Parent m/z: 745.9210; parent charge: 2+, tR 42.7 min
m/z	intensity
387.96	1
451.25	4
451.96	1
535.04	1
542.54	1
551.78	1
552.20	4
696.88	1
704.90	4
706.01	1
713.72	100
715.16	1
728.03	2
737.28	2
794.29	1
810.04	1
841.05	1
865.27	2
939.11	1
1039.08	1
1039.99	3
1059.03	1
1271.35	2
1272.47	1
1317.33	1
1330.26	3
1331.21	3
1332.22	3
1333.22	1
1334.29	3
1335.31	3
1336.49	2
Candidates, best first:
1. [TMTpro]-M[Oxidation]SSAIETK[TMTpro]	good, 90%
PTMs: a TMTpro tag on the N-terminus, oxidation on M1 and a TMTpro tag on K8
Share of listed intensity explained: 5%
Bond coverage: 2 of 7
Measured neutral mass: 1489.827 Da
Order not shown by the fragments: M1-E6
Explained peaks: 451.25: y(1), 552.20: y(2)

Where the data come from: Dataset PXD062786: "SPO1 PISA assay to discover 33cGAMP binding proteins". In terms of species, the sample is from Bacillus phage SPO1. Conditions of this sample: material: phage-infected cell lysate; extract: soluble protein after heat treatment (PISA); multiplexed conditions: buffer control, 3′3′-cGAMP 200 µM, 3′3′-cGG 200 µM; heat gradient 48–58 °C. Proteins were subjected to digestion with trypsin. Instrument and fragmentation method: Orbitrap Eclipse, CID. MS2 resolution: low (0.5 m/z tolerance).